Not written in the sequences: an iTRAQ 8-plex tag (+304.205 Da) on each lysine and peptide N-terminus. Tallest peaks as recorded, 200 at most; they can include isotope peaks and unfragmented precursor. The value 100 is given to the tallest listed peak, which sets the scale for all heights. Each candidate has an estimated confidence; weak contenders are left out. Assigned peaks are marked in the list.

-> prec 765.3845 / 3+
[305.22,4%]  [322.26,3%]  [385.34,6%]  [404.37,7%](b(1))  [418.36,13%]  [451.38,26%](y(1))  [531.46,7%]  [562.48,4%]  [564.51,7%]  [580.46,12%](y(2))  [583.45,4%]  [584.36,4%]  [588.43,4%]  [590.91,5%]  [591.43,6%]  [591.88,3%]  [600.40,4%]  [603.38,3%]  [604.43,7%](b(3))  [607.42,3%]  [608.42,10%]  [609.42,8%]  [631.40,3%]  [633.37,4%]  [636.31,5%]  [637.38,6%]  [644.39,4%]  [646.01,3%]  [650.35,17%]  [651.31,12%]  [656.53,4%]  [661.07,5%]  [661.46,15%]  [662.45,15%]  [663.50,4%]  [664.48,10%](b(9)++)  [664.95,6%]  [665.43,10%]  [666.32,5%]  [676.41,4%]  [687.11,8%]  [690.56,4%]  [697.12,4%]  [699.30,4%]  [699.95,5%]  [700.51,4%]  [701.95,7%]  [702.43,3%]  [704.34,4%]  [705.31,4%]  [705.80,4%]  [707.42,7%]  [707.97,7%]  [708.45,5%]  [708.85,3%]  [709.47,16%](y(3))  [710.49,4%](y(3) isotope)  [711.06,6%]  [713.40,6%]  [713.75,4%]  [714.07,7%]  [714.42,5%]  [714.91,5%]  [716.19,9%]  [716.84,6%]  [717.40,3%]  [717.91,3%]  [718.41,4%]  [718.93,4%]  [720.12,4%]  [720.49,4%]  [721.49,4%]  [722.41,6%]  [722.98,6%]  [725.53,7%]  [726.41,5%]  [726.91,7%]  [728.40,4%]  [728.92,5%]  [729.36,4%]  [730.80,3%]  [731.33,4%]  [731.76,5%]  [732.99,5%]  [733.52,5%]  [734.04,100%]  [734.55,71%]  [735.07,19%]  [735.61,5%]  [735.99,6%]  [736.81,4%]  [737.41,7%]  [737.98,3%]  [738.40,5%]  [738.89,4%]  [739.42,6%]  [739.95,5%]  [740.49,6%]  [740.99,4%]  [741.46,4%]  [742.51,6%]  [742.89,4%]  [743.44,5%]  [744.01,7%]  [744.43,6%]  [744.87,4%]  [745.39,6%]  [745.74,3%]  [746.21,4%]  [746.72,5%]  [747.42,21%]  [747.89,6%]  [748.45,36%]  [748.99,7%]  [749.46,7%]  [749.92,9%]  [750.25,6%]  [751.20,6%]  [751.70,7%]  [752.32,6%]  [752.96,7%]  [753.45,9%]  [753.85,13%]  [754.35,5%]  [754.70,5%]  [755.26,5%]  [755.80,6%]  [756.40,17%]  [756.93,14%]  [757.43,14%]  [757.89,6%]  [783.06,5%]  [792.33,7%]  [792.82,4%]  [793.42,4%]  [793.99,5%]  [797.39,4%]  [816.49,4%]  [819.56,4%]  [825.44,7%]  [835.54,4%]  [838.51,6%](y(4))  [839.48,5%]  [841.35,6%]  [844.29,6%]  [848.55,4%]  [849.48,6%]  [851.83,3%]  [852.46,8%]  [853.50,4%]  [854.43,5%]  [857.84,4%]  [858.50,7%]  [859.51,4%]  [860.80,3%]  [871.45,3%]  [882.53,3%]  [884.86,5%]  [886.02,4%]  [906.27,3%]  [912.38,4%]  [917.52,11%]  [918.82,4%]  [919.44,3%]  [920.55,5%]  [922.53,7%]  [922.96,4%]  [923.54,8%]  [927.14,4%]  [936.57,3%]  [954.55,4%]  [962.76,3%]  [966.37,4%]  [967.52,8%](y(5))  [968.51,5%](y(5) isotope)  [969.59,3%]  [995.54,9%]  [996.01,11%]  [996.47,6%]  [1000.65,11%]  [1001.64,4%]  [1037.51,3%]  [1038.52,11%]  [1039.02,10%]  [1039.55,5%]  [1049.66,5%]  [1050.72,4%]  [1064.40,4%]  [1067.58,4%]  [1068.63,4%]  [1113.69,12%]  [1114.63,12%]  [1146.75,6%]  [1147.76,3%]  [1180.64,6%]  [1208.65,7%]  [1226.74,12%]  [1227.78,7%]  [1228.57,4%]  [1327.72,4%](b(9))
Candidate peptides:
* VAEFTTNLM(+15.99)EEEEK - 90%
PTMs: oxidation on M9 | Mass error: -12.7 ppm | Explained intensity: 7% | Bonds covered: 7 of 13 | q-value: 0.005 | Organism: Rattus norvegicus | Neutral mass: 2293.132 Da | Residues whose order the peaks leave open: A2-E3, F4-M9

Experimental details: This sample is of Rattus norvegicus origin. Digested with trypsin. The spectra come from Orbitrap Fusion, and fragmentation was by CID. Fragment m/z values are accurate only to about 0.5.